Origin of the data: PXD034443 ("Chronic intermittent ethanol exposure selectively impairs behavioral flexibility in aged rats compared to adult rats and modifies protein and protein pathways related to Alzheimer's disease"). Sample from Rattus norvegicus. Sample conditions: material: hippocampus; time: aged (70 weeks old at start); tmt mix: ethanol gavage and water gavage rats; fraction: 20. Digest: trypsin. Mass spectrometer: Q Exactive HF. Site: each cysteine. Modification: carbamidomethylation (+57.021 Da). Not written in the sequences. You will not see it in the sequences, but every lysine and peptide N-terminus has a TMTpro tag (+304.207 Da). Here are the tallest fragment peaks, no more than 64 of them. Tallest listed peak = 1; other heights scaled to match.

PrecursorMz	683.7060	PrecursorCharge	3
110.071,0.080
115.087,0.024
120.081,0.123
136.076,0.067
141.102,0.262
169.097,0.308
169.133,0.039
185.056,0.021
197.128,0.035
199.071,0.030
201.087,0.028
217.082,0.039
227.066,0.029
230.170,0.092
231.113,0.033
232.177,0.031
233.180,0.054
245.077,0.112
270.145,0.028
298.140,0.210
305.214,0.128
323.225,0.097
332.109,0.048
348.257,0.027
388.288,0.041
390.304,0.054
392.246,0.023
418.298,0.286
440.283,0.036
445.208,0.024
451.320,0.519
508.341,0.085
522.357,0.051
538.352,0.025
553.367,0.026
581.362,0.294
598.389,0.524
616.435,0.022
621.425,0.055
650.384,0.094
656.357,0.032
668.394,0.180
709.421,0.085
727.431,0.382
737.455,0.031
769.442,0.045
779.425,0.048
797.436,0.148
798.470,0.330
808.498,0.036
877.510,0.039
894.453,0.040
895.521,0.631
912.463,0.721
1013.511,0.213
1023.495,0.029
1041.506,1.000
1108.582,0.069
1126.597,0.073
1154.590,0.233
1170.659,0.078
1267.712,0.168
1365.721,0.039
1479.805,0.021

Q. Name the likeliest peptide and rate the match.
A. LYSEDELPAEFK
Estimated confidence: 99%
Also possible: none close

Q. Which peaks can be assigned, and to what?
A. y1 +K at 451.320, y2 +F at 598.389, y3 +E at 727.431, y4 +A at 798.470, y5 +P at 895.521, b1 +L at 418.298, b2 +Y at 581.362, b3 +S at 668.394, b4 +E at 797.436, b5 +D at 912.463, b6 +E at 1041.506, b7 +L at 1154.590, y3-H2O at 709.421, y5-H2O at 877.510, b3-H2O at 650.384, b4-H2O at 779.425, b5-H2O at 894.453, b6-H2O at 1023.495, a1 at 390.304, a2 at 553.367, a4 at 769.442, a6 at 1013.511, a7 at 1126.597, internal PA-CO at 141.102, internal PA at 169.097, internal SE-H2O at 199.071, internal AE at 201.087, internal SE at 217.082, internal ED-H2O at 227.066, internal ED at 245.077, internal PAE at 298.140, internal SED at 332.109, internal PAEF at 445.208, Imm-F at 120.081, Imm-Y at 136.076, tag ion at 305.214

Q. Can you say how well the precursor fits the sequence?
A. Computed m/z 683.7060, giving -0.1 ppm error.